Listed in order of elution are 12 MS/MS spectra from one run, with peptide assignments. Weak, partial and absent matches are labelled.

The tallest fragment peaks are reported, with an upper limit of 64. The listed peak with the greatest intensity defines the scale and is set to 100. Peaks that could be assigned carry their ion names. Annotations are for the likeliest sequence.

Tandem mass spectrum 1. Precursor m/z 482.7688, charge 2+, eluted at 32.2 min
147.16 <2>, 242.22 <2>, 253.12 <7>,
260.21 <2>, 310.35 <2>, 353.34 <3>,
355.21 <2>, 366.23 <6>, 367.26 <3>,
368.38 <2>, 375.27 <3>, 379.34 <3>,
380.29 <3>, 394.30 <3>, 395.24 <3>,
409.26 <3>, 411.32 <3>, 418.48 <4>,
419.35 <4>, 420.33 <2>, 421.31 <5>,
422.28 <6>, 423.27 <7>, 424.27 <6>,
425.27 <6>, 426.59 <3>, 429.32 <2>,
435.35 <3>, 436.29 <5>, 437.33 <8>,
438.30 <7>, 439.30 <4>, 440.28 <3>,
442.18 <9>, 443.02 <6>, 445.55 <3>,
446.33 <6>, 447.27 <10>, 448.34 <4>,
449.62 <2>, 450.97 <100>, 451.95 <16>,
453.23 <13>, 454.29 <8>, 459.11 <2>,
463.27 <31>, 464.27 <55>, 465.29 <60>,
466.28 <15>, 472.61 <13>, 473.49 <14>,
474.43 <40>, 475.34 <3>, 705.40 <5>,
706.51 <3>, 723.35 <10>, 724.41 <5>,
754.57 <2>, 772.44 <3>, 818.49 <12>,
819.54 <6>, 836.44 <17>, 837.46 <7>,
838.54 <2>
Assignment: none found
Observed mass: 963.523 Da

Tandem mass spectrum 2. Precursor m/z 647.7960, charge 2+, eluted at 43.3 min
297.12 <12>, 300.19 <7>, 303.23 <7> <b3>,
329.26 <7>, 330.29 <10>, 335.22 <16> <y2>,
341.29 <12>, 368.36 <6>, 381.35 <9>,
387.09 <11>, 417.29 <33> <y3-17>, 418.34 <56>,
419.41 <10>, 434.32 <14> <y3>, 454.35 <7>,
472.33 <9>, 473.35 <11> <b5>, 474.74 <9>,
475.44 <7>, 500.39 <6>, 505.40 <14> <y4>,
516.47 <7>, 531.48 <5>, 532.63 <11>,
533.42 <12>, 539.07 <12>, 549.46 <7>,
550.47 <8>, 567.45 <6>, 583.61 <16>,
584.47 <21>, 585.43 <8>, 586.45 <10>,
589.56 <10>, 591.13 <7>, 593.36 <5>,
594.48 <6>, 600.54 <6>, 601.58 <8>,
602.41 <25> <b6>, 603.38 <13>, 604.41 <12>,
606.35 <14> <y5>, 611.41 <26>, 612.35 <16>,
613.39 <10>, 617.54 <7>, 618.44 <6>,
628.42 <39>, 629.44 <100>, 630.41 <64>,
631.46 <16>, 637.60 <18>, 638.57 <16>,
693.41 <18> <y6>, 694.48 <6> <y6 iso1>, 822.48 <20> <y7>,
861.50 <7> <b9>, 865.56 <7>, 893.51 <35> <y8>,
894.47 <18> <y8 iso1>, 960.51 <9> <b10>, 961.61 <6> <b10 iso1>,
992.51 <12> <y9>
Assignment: AGC[+71.0371]VAESTAVC[+57.0215]R
Certainty: 0.90
Modified residues: propionamide on C3 and carbamidomethylation on C11; Theoretical neutral mass: 1293.5806 Da; Bond coverage: 8 of 11; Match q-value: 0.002; From protein: IgGFc-binding protein (FCGBP, Q9Y6R7); Observed mass: 1293.577 Da; Residues whose order the peaks leave open: A1-C3, C11-R12

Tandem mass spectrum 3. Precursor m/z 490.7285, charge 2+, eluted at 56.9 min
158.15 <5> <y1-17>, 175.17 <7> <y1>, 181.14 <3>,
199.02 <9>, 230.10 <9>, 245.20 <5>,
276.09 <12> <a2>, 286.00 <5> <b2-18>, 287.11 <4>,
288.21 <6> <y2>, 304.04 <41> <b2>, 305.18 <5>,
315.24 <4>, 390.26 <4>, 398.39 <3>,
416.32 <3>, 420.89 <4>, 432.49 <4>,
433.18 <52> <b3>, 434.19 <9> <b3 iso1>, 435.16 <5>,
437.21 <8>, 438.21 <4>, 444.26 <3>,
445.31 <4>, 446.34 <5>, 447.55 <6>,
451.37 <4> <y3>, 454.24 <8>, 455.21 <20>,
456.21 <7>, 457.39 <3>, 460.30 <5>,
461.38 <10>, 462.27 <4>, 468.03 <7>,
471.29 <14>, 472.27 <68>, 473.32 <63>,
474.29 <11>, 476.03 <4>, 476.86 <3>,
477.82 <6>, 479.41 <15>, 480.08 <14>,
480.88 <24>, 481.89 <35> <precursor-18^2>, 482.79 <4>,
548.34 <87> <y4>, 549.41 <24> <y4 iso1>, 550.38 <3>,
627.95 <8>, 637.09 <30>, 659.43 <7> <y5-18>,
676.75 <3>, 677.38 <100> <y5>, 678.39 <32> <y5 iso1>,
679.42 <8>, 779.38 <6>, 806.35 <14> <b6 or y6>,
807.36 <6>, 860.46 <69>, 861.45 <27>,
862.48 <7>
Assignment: C[+71.0371]EEPYLR
Certainty: 0.75
Next best: something else (0.25)
Observed mass: 979.442 Da

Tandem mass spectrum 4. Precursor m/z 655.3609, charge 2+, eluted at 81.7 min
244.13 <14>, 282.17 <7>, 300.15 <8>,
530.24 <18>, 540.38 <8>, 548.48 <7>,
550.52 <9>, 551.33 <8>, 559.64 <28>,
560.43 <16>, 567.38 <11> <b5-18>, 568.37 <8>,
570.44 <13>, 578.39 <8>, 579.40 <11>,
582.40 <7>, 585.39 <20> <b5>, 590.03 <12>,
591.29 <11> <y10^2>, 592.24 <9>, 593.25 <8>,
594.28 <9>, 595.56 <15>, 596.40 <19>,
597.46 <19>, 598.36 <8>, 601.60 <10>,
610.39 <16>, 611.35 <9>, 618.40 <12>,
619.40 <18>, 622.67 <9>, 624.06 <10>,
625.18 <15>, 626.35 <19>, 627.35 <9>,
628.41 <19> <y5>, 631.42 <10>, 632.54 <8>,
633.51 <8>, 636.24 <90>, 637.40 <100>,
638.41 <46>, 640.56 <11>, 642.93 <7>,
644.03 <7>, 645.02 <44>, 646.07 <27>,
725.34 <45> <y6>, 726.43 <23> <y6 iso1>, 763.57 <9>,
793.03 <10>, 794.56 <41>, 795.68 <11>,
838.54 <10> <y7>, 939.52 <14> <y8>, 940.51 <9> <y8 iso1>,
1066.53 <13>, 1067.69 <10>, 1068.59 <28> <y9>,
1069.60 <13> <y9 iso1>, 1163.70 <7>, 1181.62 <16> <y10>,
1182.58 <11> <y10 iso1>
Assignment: KIETIPNGYFK
Certainty: 0.99
Modified residues: none; Theoretical neutral mass: 1308.7078 Da; Bond coverage: 6 of 10; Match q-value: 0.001; From protein: Prolargin (PRELP, P51888); Observed mass: 1308.707 Da; Residues whose order the peaks leave open: N7-K11

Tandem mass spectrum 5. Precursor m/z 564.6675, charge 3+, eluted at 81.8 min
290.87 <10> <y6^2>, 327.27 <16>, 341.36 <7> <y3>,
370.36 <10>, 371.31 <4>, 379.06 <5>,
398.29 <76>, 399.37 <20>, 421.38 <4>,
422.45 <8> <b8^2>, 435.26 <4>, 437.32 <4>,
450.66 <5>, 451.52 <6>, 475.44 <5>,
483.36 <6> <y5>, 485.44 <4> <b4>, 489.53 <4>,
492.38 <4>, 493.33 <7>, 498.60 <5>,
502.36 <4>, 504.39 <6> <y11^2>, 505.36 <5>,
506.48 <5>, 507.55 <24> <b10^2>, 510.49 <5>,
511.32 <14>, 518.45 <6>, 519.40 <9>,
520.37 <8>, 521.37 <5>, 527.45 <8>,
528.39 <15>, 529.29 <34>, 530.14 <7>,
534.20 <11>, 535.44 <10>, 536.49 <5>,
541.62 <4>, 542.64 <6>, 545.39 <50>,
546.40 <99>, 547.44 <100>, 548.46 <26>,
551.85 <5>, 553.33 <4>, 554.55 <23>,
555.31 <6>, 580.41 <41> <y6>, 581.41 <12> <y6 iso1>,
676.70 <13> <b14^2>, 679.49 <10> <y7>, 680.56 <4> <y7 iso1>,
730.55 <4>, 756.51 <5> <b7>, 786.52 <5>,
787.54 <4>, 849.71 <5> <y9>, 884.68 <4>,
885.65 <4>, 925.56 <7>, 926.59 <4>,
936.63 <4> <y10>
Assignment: KKPMSLASGLVPAAPPK
Certainty: 0.99
Modified residues: none; Theoretical neutral mass: 1690.9804 Da; Bond coverage: 8 of 16; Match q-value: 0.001; From protein: Microtubule-associated protein 4 (MAP4, P27816); Observed mass: 1690.981 Da; Residues whose order the peaks leave open: K1-M4, S5-L6, G9-L10, P15-K17

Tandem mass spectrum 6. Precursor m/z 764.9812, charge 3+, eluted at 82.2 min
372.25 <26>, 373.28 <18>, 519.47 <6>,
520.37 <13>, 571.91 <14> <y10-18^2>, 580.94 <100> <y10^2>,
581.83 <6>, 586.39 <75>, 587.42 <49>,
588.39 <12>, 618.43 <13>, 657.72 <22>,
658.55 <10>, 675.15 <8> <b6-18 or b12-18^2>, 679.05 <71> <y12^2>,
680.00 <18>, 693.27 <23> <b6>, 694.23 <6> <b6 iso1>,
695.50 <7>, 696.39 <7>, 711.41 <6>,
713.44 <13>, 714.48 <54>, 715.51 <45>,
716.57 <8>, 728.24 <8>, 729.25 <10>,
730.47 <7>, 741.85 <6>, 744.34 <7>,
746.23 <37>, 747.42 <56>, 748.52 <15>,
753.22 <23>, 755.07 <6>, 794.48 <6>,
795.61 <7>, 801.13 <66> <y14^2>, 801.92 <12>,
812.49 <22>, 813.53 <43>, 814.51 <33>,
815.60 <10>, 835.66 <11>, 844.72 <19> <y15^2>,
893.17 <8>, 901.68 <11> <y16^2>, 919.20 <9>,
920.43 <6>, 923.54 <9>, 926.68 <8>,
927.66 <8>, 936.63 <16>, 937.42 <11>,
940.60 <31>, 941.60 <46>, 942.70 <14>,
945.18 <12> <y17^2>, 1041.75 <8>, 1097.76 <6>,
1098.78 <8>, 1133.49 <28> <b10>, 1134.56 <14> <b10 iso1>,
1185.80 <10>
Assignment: [+27.9949]-SC[+57.0215]ESNSPFPVHPGTAEC[+57.0215]C[+57.0215]TK
Certainty: 0.40
Next best: something else (0.60)
Observed mass: 2291.922 Da

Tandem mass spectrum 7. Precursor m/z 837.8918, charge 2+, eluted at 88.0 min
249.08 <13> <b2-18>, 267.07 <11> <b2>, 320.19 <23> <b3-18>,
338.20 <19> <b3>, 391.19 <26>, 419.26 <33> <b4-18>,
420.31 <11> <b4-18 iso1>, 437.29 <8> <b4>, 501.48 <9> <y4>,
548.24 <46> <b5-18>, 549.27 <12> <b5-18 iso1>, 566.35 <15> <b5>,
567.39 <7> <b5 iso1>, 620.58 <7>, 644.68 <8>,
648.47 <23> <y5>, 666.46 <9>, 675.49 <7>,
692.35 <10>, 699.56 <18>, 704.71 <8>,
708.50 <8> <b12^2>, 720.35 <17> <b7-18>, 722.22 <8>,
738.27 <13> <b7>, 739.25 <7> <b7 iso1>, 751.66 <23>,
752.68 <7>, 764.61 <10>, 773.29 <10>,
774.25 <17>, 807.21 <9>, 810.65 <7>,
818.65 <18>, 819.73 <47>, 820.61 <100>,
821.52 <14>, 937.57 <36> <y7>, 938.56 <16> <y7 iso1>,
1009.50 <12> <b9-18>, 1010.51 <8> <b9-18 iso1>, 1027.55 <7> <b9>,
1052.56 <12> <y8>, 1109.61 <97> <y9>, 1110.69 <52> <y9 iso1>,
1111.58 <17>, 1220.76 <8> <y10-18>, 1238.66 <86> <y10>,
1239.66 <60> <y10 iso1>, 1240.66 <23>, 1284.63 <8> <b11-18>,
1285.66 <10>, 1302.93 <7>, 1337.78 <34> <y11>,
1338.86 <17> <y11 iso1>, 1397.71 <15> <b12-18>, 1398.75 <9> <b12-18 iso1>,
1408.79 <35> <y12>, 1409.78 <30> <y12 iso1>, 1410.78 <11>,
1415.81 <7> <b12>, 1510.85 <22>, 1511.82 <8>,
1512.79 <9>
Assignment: EHAVEGDC[+71.0371]DFQLLK
Certainty: 0.75
Next best: something else (0.25)
Observed mass: 1673.769 Da

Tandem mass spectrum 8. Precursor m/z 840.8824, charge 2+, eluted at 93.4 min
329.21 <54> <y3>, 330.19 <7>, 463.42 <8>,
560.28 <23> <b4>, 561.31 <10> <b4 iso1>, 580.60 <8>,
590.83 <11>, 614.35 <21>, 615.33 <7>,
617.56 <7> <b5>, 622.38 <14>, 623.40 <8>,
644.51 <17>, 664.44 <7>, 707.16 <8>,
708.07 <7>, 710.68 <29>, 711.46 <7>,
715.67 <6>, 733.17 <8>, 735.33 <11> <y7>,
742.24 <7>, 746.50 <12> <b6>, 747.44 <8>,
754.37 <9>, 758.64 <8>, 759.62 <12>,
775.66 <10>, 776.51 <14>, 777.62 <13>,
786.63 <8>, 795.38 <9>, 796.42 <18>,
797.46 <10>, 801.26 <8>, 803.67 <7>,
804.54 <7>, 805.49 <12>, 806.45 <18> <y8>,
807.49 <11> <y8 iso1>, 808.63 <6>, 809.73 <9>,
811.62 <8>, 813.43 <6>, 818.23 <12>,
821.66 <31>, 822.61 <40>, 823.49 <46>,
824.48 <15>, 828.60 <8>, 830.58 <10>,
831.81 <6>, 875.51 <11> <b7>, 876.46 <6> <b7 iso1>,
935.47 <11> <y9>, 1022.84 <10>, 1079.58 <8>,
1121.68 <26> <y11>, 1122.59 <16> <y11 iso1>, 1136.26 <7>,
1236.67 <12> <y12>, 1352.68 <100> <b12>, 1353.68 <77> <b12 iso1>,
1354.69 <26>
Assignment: [+27.9949]-IFRDGEEAGAYDGPR
Certainty: 0.50
Next best: something else (0.50)
Observed mass: 1679.750 Da

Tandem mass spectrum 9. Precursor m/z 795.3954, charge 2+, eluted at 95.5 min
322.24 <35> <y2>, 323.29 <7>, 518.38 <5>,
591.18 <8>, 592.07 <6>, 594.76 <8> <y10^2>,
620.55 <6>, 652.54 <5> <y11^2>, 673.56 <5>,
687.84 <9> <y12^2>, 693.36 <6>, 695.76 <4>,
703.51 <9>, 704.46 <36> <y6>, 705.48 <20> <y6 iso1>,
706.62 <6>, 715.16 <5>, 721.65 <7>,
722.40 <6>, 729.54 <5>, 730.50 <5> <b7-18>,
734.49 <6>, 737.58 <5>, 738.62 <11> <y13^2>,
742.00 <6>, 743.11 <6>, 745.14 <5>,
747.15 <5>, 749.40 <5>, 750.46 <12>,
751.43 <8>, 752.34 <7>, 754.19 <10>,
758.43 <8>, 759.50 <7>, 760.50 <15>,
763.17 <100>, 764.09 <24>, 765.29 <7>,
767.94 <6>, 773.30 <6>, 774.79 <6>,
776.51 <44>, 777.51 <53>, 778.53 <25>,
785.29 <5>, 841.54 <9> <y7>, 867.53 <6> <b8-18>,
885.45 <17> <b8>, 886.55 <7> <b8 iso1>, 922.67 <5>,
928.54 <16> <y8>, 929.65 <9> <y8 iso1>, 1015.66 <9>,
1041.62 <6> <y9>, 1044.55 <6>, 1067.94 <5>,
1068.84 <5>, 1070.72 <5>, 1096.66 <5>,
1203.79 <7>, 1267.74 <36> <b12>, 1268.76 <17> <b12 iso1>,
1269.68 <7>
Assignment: LTADM[+15.9949]ISHPLGDFR via the M+1 peak
Certainty: 0.99
Modified residues: oxidation on M5; Theoretical neutral mass: 1587.7715 Da; Bond coverage: 9 of 13; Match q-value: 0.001; From protein: Cdc42 effector protein 1 (CDC42EP1, Q00587); Observed mass: 1588.776 Da (M+1 peak); Residues whose order the peaks leave open: P9-D12, F13-R14

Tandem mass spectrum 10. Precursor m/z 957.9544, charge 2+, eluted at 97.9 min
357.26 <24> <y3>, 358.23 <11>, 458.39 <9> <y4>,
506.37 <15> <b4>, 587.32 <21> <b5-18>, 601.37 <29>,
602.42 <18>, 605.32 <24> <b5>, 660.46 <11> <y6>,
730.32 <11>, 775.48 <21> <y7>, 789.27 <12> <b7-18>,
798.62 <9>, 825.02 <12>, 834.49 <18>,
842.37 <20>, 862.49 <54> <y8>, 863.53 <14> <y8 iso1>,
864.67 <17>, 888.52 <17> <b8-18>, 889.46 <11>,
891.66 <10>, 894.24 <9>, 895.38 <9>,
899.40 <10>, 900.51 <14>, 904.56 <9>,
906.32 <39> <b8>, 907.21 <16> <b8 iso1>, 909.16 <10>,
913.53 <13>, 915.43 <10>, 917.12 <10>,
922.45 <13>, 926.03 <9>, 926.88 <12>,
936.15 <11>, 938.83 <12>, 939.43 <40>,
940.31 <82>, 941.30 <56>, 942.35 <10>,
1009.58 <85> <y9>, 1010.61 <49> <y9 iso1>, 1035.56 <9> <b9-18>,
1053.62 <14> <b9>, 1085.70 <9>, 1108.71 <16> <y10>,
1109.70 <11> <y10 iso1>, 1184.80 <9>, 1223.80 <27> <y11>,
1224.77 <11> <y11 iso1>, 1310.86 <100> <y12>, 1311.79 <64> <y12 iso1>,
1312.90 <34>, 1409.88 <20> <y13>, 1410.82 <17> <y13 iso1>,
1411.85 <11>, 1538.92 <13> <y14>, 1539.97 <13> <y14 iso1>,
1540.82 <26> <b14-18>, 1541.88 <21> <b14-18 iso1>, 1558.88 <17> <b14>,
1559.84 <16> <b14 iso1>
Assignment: M[+15.9949]TQEVSDVFSDTTTPIK
Certainty: 0.99
Modified residues: oxidation on M1; Theoretical neutral mass: 1913.8928 Da; Bond coverage: 11 of 16; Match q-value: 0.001; From protein: Vinculin (VCL, P18206); Observed mass: 1913.894 Da; Residues whose order the peaks leave open: M1-Q3, P15-K17

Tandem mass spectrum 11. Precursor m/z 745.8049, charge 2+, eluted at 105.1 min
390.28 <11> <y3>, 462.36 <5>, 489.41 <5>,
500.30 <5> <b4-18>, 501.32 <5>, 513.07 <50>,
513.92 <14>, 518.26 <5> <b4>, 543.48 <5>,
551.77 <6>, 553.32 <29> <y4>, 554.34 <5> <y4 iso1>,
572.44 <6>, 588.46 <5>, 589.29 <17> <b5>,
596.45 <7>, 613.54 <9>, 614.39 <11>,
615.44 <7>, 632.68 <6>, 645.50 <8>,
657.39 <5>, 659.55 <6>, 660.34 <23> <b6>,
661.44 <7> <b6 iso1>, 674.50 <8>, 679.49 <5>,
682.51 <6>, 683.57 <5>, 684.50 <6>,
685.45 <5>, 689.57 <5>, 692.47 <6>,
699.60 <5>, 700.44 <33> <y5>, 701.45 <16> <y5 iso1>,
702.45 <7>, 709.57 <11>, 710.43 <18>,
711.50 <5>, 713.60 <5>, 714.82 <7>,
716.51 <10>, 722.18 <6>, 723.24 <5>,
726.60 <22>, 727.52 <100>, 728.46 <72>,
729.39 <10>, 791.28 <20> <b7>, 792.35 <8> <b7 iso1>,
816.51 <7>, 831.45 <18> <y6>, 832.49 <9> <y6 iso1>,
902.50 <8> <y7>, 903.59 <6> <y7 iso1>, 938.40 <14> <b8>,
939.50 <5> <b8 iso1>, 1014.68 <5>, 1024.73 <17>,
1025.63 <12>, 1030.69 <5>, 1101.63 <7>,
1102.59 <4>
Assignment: [+27.9949]-EMNDAAMFYTNR
Certainty: 0.85
Next best: something else (0.15)
Modified residues: formylation on the N-terminus; Theoretical neutral mass: 1489.5966 Da; Bond coverage: 6 of 11; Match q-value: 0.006; From protein: Adenylyl cyclase-associated protein 1 (CAP1, Q01518); Observed mass: 1489.595 Da; Residues whose order the peaks leave open: E1-D4, T10-R12

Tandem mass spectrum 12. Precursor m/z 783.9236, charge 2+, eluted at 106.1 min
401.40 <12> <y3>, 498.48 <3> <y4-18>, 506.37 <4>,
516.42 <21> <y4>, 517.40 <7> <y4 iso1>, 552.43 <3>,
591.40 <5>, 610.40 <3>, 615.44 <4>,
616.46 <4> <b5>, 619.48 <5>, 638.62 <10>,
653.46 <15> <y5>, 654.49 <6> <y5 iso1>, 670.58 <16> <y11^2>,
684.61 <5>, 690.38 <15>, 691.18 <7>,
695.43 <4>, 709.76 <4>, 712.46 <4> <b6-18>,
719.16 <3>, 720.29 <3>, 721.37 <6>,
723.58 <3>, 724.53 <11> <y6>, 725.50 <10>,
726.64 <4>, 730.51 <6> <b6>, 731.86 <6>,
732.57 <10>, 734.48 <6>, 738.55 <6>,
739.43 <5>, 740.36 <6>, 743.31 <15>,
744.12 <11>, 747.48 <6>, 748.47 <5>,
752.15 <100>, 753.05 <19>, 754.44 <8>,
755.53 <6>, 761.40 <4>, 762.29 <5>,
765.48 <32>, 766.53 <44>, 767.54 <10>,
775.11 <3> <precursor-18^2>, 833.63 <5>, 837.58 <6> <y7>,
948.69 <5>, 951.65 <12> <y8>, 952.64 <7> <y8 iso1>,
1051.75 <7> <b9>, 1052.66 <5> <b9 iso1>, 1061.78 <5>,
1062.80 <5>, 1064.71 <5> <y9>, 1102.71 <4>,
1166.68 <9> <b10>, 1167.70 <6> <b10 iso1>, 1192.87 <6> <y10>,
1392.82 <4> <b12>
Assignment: NLM[+15.9949]QLNLAHN[+0.9840]ILR
Certainty: 0.99
Modified residues: oxidation on M3 and deamidation on N10; Theoretical neutral mass: 1565.8348 Da; Bond coverage: 10 of 12; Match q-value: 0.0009; From protein: Prolargin (PRELP, P51888); Observed mass: 1565.833 Da; Residues whose order the peaks leave open: N1-L2

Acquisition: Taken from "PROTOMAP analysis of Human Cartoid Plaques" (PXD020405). The sample material stems from Homo sapiens. Protease used: trypsin. The fragments were produced by CID. MS2 resolution: low (0.5 m/z tolerance).